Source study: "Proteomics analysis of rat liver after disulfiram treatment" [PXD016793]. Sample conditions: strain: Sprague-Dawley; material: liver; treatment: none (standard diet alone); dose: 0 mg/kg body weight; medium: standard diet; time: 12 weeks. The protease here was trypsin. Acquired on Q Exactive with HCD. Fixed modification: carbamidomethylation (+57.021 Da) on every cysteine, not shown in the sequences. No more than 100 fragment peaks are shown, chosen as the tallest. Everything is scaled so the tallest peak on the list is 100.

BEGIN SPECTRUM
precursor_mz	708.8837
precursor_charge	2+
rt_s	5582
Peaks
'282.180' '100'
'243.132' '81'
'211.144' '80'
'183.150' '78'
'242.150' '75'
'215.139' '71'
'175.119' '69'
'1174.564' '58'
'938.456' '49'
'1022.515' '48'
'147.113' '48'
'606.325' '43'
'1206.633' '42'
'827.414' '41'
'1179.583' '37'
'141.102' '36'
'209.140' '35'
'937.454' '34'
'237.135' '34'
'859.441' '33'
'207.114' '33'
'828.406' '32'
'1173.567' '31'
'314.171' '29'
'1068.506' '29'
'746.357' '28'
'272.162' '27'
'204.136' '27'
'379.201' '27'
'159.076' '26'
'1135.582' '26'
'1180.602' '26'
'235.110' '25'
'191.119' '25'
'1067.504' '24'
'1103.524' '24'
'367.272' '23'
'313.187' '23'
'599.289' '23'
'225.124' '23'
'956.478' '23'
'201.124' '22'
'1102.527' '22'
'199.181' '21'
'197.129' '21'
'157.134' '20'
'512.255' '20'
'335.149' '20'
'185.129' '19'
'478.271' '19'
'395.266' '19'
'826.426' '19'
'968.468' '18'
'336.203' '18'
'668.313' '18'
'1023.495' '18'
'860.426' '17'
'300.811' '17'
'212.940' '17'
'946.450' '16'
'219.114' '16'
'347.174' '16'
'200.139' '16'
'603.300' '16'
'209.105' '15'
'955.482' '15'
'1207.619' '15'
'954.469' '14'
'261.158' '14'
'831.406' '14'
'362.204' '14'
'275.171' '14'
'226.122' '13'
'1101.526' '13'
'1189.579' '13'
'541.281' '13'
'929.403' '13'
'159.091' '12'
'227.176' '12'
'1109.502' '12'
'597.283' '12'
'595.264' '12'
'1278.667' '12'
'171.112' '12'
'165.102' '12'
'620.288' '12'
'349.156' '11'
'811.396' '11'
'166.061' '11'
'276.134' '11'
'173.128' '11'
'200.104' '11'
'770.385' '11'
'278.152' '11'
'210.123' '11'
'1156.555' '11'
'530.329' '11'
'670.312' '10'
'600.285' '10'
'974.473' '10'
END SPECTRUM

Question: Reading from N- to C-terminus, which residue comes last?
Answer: The residue is lysine (K).

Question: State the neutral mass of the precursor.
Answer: Mass (neutral) 1415.753 Da, computed as (m/z − 1.00728) × 2.

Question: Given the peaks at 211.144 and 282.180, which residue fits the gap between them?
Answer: The match is alanine (A): gap 71.036, residue mass 71.037.

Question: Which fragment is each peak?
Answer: 147.11 y1, 261.16 y2, 512.26 y4, 599.29 y5, 746.36 y6, 859.44 y7, 1022.52 y8, 1135.58 y9, 1206.63 y10, 211.14 b2, 282.18 b3, 395.27 b4, 1189.58 y10-17, 183.15 a2, 367.27 a4

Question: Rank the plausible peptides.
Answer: PLALYIFSHNNK [0.99]